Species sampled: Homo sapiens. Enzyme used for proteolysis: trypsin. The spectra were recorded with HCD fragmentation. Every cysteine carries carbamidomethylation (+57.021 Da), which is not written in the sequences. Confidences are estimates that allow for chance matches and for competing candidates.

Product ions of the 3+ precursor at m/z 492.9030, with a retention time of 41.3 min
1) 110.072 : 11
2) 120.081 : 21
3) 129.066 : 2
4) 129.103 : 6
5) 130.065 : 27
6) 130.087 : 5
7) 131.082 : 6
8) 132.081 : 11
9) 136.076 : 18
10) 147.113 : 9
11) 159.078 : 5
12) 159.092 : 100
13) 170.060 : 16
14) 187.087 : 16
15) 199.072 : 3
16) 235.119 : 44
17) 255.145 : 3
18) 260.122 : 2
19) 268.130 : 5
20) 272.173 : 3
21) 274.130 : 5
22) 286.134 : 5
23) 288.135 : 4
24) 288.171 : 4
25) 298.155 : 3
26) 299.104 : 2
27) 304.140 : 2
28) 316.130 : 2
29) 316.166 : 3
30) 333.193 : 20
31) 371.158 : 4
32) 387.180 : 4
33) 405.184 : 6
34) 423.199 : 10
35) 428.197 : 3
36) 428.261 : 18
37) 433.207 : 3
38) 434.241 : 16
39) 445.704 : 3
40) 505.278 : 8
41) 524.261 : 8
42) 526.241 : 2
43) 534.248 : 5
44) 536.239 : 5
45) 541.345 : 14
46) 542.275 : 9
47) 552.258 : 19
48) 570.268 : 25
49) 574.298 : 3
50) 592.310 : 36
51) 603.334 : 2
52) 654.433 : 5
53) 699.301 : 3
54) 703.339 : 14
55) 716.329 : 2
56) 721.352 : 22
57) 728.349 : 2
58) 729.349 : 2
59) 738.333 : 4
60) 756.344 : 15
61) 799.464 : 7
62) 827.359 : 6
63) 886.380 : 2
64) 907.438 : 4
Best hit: HPSTFWQ(+0.98)SATWK 99%
PTMs: deamidation on Q7
Molecular formula: C70H93N17O19
Monoisotopic mass: 1475.6834 Da
Precursor mass error: +2.6 ppm
Bonds covered: 9 of 11
Source protein: Netrin-G1 (NTNG1, Q9Y2I2)
Organism: Homo sapiens
Order not shown by the fragments: H1-P2, S3-T4
Fragment assignments:
159.092 W immonium
235.119 b2
592.310 y5
570.268 b5
721.352 y6
120.081 F immonium
333.193 y2
552.258 b5-H2O
434.241 y3
756.344 b6
703.339 y6-H2O
110.072 H immonium
423.199 b4
147.113 y1
542.275 a5
505.278 y4
405.184 b4-H2O
129.103 y1-H2O
131.082 int SA-CO
130.087 y1-NH3
159.078 int SA
738.333 b6-H2O
288.135 int TW
907.438 y7
574.298 y5-H2O
316.166 y2-NH3
433.207 int PSTF
445.704 y7-NH3++
316.130 int WQ(+0.98)
728.349 a6
304.140 b3-H2O